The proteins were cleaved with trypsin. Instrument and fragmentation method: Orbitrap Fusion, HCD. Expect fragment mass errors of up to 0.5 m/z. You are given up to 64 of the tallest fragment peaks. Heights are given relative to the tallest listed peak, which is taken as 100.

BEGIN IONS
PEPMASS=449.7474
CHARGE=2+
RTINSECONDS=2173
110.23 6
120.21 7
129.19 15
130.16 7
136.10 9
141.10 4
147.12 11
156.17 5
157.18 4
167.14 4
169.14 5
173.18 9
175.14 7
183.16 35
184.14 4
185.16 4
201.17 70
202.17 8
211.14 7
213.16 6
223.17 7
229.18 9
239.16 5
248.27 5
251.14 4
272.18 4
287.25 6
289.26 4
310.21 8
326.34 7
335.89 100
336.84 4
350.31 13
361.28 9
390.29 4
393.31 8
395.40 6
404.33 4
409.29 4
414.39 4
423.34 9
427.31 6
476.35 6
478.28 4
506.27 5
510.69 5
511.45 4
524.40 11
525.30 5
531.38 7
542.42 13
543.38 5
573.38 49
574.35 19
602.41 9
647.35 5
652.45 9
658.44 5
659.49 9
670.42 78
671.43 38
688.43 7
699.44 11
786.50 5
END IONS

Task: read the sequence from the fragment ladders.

The precursor m/z of 449.7474 at charge 2+ translates to a neutral mass of 897.480 Da.

y ladder, starting at 19.018 for water plus a proton, read from the C-terminus:
y1 147.12: +128.10 = K/Q
y2 248.27: +101.15 = T
y3 361.28: +113.01 = L/I
y4 476.35: +115.07 = D
y5 573.38: +97.03 = P
y6 670.42: +97.04 = P
From the last y ion to the intact peptide (MH+): 228.07 = a gap that may be D + L/I, or E + V, or M + P, or N + N (this step gives no order)

Start at 1.007 (a proton) and follow the b series from the N-terminus:
b2 229.18: +228.17 = a gap that may be D + L/I, or E + V, or M + P, or N + N (this step gives no order)
b3 326.34: +97.16 = P
b4 423.34: +97.00 = P

What the steps support is [228.17 Da]PPDLT(K/Q); they leave the rest open. L = Leu or Ile.

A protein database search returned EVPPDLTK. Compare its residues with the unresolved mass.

228.17: EV, 228.111 by calculation
Total: 897.481 Da calculated, 897.480 Da from the precursor.

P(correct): 99%
Marked peaks: 129.19 is y1-H2O, 147.12 is y1, 201.17 is a2, 211.14 is b2-H2O, 229.18 is b2, 248.27 is y2, 287.25 is y5(2+), 326.34 is b3, 335.89 is y6(2+), 361.28 is y3, 423.34 is b4, 476.35 is y4, 573.38 is y5, 574.35 is y5 isotope, 652.45 is y6-H2O, 670.42 is y6, 671.43 is y6 isotope